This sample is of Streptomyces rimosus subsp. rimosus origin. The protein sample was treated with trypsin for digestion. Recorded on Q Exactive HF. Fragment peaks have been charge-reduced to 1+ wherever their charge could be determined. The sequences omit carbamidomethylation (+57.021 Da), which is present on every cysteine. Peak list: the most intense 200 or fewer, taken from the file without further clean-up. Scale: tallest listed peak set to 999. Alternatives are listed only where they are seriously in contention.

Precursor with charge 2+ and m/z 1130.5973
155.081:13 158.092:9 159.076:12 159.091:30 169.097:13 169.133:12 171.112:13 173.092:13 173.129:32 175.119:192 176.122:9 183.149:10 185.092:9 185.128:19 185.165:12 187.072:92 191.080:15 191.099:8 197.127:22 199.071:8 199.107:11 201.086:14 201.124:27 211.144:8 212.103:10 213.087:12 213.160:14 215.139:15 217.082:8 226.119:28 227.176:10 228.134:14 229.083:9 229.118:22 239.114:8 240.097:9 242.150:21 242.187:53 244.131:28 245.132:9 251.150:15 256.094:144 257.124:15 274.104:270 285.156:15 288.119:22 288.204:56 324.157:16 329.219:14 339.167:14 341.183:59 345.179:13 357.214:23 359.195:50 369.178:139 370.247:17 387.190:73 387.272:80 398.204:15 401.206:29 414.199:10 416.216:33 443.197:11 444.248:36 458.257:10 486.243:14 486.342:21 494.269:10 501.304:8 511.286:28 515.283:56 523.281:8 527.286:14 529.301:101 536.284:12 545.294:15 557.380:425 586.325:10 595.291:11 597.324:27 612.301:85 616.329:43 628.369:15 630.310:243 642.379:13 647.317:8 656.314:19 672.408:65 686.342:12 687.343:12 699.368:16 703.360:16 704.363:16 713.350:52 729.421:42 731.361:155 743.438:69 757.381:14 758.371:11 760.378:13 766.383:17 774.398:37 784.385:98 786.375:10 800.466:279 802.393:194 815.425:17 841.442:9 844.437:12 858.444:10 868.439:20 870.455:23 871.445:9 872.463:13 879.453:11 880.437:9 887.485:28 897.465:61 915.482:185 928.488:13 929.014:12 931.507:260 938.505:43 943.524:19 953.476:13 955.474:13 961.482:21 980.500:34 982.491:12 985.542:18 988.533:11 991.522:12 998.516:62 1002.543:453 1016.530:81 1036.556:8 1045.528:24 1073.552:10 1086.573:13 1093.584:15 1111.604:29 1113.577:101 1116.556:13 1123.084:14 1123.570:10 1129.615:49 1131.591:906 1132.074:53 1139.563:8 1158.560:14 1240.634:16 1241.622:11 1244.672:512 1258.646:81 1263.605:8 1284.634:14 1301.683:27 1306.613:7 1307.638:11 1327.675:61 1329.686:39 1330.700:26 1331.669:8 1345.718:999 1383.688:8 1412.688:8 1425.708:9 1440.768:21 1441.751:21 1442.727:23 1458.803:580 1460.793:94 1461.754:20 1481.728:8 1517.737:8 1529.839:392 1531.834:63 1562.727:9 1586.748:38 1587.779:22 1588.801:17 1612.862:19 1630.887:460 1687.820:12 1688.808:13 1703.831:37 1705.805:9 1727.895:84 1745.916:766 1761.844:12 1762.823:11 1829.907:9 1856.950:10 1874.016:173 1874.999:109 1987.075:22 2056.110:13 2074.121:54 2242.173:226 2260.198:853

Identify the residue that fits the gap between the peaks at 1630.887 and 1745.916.
Peak-to-peak difference 115.029; matches aspartate (D), residue mass 115.027.

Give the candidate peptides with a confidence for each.
#1 GESLKDTALTLEAMGADAVVIR (confident, 99%)

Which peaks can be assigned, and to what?
155.081 (TA-H2O internal), 158.092 (y1-NH3), 159.076 (a2), 171.112 (AV internal), 173.092 (TA internal), 173.129 (SL-CO internal), 175.119 (y1), 176.122 (y1 iso1), 185.128 (AL internal), 185.165 (VI-CO internal), 187.072 (b2), 197.127 (LT-H2O internal), 199.071 (ES-H2O internal), 201.086 (EA internal), 201.124 (SL internal), 213.160 (VI internal), 215.139 (LT internal), 217.082 (ES internal), 242.187 (LK internal), 244.131 (KD internal), 245.132 (KD internal iso1), 256.094 (b3-H2O), 274.104 (b3), 288.119 (DTA internal), 288.204 (y2), 329.219 (SLK internal), 345.179 (KDT internal), 357.214 (LKD internal), 359.195 (a4), 369.178 (b4-H2O), 370.247 (y3-NH3), 387.190 (b4), 387.272 (y3), 401.206 (DTAL internal), 416.216 (KDTA internal), 444.248 (SLKD internal), 486.342 (y4), 515.283 (b5), 557.380 (y5), 612.301 (b6-H2O), 630.310 (b6), 672.408 (y6), 703.360 (a7), 713.350 (b7-H2O), 731.361 (b7), 743.438 (y7), 774.398 (a8), 784.385 (b8-H2O), 800.466 (y8), 802.393 (b8), 887.485 (a9), 897.465 (b9-H2O), 915.482 (b9), 931.507 (y9), 985.542 (y19-NH3 2+), 988.533 (a10), 998.516 (b10-H2O), 1002.543 (y10), 1016.530 (b10), 1093.584 (y21-NH3 2+), 1111.604 (b11-H2O), 1113.577 (y11-H2O), 1240.634 (b12-H2O), 1241.622 (b12-NH3), 1244.672 (y12), 1258.646 (b12), 1329.686 (b13), 1330.700 (b13 iso1), 1345.718 (y13), 1442.727 (b14-H2O), 1458.803 (y14), 1517.737 (b15), 1529.839 (y15), 1612.862 (y16-H2O), 1630.887 (y16), 1703.831 (b17), 1727.895 (y17-H2O), 1745.916 (y17), 1874.016 (y18), 1987.075 (y19), 2056.110 (y20-H2O), 2074.121 (y20), 2260.198 (precursor)